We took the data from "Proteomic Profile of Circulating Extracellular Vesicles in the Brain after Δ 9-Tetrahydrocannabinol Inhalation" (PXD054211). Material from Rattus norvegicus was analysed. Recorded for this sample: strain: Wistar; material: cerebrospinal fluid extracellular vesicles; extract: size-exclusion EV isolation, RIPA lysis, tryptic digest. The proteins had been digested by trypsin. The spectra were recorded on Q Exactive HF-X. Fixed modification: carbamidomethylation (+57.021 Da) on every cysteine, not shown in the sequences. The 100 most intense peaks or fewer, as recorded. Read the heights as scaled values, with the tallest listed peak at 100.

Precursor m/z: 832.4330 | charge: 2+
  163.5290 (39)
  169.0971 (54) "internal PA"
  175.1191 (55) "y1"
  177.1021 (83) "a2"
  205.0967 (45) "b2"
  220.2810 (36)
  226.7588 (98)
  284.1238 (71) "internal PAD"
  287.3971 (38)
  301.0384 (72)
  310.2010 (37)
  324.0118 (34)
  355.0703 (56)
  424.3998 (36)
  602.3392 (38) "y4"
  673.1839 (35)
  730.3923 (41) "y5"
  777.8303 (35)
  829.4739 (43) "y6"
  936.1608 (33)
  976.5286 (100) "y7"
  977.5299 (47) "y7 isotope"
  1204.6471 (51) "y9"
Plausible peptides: {"GFSPADIFVQWLQR": 0.99}
Elemental formula: C79H114N20O20 | Calculated monoisotopic mass: 1662.8518 Da | Explained intensity: 53% | Bonds covered: 7 of 13 | Neutral mass: 1662.851 Da